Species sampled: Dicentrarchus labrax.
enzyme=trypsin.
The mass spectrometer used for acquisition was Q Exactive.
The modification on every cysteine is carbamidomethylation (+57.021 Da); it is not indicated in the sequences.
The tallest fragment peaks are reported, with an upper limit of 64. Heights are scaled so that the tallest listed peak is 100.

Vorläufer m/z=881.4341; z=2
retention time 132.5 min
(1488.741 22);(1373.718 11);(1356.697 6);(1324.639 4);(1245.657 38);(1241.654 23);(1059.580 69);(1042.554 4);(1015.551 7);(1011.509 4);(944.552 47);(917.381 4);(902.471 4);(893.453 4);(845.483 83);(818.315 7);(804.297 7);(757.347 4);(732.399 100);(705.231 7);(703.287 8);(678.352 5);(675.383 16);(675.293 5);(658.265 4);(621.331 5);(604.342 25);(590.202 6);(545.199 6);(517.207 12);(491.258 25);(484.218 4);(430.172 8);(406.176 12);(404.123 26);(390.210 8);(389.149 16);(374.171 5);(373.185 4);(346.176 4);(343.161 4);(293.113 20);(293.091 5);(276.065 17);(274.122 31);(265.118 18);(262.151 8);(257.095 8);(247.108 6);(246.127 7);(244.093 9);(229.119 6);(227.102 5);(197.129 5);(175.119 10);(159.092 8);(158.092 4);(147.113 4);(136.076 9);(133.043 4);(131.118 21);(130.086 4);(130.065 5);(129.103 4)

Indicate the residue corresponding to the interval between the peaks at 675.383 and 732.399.
Difference 57.016, in line with glycine (G) (residue mass 57.021).

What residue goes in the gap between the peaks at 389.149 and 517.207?
The peaks are 128.058 apart, matching glutamine (Q) with residue mass 128.059.

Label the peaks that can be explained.
y1 = 175.119, y2 = 262.151, y3 = 390.210, y4 = 491.258, y5 = 604.342, y6 = 675.383, y7 = 732.399, y8 = 845.483, y9 = 944.552, y10 = 1059.580, y11 = 1245.657, y12 = 1373.718, y13 = 1488.741, b2 = 274.122, b3 = 389.149, b4 = 517.207, b5 = 703.287, b6 = 818.315, b7 = 917.381, y1-NH3 = 158.092, y3-NH3 = 373.185, y10-NH3 = 1042.554, y12-NH3 = 1356.697, y12-H2O^2+ = 678.352, a2 = 246.127, a5 = 675.293, internal DQ = 244.093, internal CD = 276.065, internal CDQ = 404.123, internal DQW = 430.172, internal DQWD = 545.199, internal CDQW = 590.202, imm. C(cam) = 133.043, imm. W = 159.092

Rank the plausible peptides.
{"ICDQWDVLGALTQSR": 0.99}

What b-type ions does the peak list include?
b2, b3, b4, b5, b6 and b7.

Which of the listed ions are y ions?
y1, y2, y3, y4, y5, y6, y7, y8, y9, y10, y11, y12 and y13.

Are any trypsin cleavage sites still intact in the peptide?
Missed cleavages: none.

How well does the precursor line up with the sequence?
The error is +1.2 ppm, given a calculated m/z of 881.4331.